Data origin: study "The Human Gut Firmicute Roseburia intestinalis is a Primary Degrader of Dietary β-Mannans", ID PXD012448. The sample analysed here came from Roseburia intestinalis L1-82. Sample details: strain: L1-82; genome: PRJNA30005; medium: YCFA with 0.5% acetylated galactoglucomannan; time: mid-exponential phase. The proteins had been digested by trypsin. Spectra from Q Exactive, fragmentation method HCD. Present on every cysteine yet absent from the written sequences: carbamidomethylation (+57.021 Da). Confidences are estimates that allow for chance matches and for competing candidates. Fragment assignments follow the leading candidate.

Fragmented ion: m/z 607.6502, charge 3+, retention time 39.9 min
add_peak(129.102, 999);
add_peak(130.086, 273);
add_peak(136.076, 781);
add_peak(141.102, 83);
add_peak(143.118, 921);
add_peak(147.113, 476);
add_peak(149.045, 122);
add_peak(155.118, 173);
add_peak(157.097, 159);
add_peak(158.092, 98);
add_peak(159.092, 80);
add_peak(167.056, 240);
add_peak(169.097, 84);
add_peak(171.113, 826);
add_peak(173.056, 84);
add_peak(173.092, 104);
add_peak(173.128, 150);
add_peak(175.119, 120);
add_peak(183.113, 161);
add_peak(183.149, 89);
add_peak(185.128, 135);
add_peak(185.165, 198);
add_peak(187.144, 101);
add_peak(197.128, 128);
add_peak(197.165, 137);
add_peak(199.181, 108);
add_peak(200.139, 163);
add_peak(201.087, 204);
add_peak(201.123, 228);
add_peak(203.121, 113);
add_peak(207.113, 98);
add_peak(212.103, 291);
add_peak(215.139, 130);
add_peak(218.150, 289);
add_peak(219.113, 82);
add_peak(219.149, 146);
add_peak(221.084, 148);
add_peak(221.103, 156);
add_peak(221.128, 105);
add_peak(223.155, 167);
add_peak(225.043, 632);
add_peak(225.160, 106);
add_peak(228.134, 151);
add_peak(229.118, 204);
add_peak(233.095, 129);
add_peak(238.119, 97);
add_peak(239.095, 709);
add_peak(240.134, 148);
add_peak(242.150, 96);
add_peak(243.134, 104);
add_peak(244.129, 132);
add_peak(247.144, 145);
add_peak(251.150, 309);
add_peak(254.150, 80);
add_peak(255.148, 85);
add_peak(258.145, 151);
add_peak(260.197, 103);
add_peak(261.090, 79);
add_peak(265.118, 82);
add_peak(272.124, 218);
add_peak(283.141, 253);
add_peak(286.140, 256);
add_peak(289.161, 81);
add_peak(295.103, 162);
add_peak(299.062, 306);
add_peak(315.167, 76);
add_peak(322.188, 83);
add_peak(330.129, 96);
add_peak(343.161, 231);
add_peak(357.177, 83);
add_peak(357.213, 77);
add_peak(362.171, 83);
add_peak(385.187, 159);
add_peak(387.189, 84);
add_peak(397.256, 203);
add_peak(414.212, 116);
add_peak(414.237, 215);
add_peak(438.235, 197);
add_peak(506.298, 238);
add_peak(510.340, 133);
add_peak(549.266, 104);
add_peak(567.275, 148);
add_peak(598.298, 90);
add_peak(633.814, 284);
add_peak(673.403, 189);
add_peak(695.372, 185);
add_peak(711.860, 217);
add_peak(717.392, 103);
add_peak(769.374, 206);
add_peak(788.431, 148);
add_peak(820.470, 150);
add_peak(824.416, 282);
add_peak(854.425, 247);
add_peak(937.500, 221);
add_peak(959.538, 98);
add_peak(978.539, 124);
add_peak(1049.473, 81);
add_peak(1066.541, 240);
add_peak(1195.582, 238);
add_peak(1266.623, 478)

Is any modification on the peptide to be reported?
No, there is none to report.

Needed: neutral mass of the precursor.
Mass (neutral) 1819.929 Da, computed as (m/z − 1.00728) × 3.

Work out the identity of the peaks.
y1-H2O at 129.10, y1-NH3 at 130.09, imm Y at 136.08, a2 at 143.12, y1 at 147.11, b2 at 171.11, y2-H2O at 200.14, y2-NH3 at 201.12, y2 at 218.15, int GVA at 228.13, int DGV at 272.12, int GLD at 286.14, int KEG at 315.17, int AEE at 330.13, int GLDG at 343.16, int GVAE at 357.18, int EKE at 387.19, y4 at 438.24, y5-H2O at 549.27, y5 at 567.28, y10²⁺ at 598.30, y11²⁺ at 633.81, y6 at 695.37, y13²⁺ at 711.86, y14²⁺ at 769.37, y7 at 824.42, y16²⁺ at 854.43, y8 at 937.50, y9 at 1066.54, y10 at 1195.58, y11 at 1266.62

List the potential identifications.
IGLDGVAEELEKEGYAK
Estimated confidence: 99%

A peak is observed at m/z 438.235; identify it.
m/z 438.235 = y4; the last 4 residues (GYAK), charge 1+.